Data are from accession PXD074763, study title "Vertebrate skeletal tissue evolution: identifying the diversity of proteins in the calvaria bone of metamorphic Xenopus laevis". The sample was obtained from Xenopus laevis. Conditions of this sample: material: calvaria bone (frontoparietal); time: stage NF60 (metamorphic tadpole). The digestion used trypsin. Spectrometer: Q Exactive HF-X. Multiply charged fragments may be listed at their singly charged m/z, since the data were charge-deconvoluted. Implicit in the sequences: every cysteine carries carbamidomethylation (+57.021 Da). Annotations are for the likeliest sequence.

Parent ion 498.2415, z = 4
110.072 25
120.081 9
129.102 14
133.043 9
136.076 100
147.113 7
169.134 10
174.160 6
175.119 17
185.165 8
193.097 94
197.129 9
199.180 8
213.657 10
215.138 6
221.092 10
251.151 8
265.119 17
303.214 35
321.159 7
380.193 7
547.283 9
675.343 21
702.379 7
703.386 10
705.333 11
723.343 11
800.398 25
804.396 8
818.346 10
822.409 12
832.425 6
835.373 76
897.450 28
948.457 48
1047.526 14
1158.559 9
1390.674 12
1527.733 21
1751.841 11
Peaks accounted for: 175.119 (y1), 303.214 (y2), 547.283 (y4), 675.343 (y5), 835.373 (y6), 948.457 (y7), 1047.526 (y8), 1390.674 (y12), 1527.733 (y13), 221.092 (b2), 818.346 (y6-NH3), 1158.559 (y9-NH3), 1751.841 (y15-H2O), 193.097 (a2), 251.151 (int LH), 380.193 (int ELH), 110.072 (imm. H), 133.043 (imm. C(cam)), 136.076 (imm. Y)
Interpretation: GYELHGASQVICQEDKR
Match confidence: 0.99
Elemental formula: C83H132N26O29S; Monoisotopic mass: 1988.9374 Da; Share of listed intensity explained: 70%; Bonds covered: 10 of 16; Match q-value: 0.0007; Observed mass: 1988.937 Da; Order not shown by the fragments: G1-Y2, E3-L4, G6-Q9, E14-D15